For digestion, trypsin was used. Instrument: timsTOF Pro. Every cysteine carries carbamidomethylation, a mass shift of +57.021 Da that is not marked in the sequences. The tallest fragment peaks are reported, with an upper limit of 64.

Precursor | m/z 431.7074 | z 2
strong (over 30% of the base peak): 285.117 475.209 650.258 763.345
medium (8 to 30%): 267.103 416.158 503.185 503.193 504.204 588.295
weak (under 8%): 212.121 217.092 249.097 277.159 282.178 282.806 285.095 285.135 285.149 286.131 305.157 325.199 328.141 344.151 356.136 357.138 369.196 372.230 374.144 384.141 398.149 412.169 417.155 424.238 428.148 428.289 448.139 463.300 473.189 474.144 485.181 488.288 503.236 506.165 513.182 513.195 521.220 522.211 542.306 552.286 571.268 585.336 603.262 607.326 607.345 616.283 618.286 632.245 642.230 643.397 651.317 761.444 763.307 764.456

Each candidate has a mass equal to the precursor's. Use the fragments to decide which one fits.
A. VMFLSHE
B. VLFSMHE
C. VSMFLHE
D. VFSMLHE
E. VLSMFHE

Option: B; peptide: VLFSMHE.

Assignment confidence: almost certain
Assigned peaks:
  285.117 y2
  356.136 int. SMH
  398.149 y3-H2O
  416.158 y3
  485.181 y4-H2O
  503.193 y4
  632.245 y5-H2O
  650.258 y5
  763.345 y6